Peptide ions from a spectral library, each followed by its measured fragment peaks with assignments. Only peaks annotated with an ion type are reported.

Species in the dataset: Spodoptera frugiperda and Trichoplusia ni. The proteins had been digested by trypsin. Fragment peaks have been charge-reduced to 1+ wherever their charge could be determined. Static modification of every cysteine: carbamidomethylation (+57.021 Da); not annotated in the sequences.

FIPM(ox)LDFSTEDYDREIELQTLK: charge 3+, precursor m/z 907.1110
120.08	95	F immonium
129.10	38	y1-H2O
130.09	29	y1-NH3
136.08	34	Y immonium
147.11	52	y1
187.14	8	int. TL-CO
197.13	9	int. TL-H2O
201.12	13	int. LD-CO
215.14	8	int. TL
217.10	10	int. PM(ox)-CO
229.12	10	int. LD
233.16	91	a2
242.15	9	int. LQ
245.10	100	int. PM(ox)
251.10	11	int. DY-CO
260.20	29	y2
261.16	16	b2
279.10	27	int. DY
358.18	21	int. IPM(ox)
361.24	29	y3
376.15	8	int. M(ox)LD
473.21	29	int. PM(ox)LD
489.31	10	y4
602.39	15	y5
1407.75	35	y11
1839.89	33	y15
1970.89	9	b16-H2O
1986.96	59	y16
2083.97	11	y17-H2O
2101.99	57	y17
2215.07	92	y18
2298.11	35	y19-CH4SO
2362.11	16	y19
2395.16	81	y20-CH4SO
2459.16	65	y20
Estimated confidence: 0.99

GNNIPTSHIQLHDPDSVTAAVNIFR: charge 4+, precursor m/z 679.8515
110.07	20	H immonium
120.08	46	F immonium
143.12	16	int. AV-CO
145.10	20	int. TA-CO
171.11	12	int. AV
172.07	53	b2
173.09	17	int. TA
175.12	46	y1
214.12	16	int. VN
253.09	12	int. HD
258.12	22	a3
261.16	12	int. IF
269.09	23	b3-NH3
286.11	76	b3
300.12	13	int. PDS
305.16	18	y2-NH3
322.19	28	y2
371.20	32	a4
399.20	22	b4
435.27	21	y3
532.29	12	y4-NH3
549.31	100	y4
648.38	79	y5
719.42	78	y6
790.46	51	y7
891.51	49	y8
1427.70	19	b13
1639.78	14	b15
1708.80	26	b16-H2O
1726.81	16	b16
1807.87	13	b17-H2O
1908.92	25	b18-H2O
Estimated confidence: 0.99